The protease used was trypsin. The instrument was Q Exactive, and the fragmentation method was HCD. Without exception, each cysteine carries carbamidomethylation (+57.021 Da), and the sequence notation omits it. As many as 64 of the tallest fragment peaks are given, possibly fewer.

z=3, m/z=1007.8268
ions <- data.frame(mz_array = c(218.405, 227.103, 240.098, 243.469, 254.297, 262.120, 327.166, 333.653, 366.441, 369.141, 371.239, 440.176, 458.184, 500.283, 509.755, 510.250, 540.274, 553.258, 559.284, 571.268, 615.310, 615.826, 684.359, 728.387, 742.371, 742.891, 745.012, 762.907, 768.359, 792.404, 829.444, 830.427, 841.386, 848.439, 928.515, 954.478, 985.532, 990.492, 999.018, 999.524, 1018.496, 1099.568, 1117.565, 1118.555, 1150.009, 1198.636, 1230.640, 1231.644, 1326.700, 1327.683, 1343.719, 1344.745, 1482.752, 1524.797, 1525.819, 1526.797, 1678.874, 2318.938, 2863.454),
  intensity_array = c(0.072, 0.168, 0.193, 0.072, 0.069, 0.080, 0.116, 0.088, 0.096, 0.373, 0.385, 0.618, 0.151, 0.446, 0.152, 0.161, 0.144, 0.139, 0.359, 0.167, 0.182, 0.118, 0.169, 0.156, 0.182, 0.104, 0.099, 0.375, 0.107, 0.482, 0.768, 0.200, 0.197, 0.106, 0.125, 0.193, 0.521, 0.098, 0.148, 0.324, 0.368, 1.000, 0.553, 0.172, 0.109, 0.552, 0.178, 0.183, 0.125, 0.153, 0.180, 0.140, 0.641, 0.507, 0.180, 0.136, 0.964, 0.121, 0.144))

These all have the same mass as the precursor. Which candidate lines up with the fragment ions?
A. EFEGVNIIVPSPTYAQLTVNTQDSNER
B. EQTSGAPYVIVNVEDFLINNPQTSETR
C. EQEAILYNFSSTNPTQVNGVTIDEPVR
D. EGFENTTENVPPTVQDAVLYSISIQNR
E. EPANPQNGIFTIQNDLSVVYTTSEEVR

It's C: EQEAILYNFSSTNPTQVNGVTIDEPVR. How many b and y ions does each candidate match? 1 for A, 0 for B, 15 for C, 0 for D and 1 for E.

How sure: 90%
What each peak is: y(10) (1099.568), y(7) (829.444), b(4)-H2O (440.176), y(11) (1198.636), y(9) (985.532), y(14) (1524.797), y(4) (500.283), y(3) (371.239), y(14)++ (762.907), b(3)-H2O (369.141), b(2)-H2O (240.098), y(5) (615.310), b(6) (684.359), EP internal (227.103), b(5) (571.268), y(6) (728.387), b(4) (458.184), PTQVN internal (540.274), b(5)-H2O (553.258), y(8) (928.515), y(12) (1326.700), PTQ internal (327.166), NF internal (262.120)